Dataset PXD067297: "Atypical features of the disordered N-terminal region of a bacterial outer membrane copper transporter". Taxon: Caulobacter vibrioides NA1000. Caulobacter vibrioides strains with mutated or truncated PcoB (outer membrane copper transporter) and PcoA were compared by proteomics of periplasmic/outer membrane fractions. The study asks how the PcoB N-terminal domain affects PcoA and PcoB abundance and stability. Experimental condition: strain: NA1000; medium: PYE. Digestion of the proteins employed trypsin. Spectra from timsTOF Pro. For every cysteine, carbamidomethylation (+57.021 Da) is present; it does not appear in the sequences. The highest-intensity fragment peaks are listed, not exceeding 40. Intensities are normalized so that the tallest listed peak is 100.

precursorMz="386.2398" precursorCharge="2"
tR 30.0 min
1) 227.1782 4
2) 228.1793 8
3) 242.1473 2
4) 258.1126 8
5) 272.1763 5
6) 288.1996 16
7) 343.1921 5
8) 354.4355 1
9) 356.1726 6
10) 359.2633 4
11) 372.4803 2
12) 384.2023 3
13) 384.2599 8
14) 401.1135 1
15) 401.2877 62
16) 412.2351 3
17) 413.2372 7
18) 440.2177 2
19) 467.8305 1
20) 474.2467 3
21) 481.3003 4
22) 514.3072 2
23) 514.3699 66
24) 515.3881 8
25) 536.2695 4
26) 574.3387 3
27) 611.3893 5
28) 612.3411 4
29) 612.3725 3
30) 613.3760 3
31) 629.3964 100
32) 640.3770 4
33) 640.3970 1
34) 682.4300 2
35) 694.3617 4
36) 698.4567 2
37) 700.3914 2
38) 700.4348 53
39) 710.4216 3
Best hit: AADLLLR
Confidence: 65%
Next best: AADLIIR [35%]
Ions assigned (best match):
288.1996,y(2)
401.2877,y(3)
514.3699,y(4)
629.3964,y(5)
700.4348,y(6)
258.1126,b(3)
384.2599,y(3)-NH3
611.3893,y(5)-H2O
612.3725,y(5)-NH3
682.4300,y(6)-H2O
413.2372,internal ADLL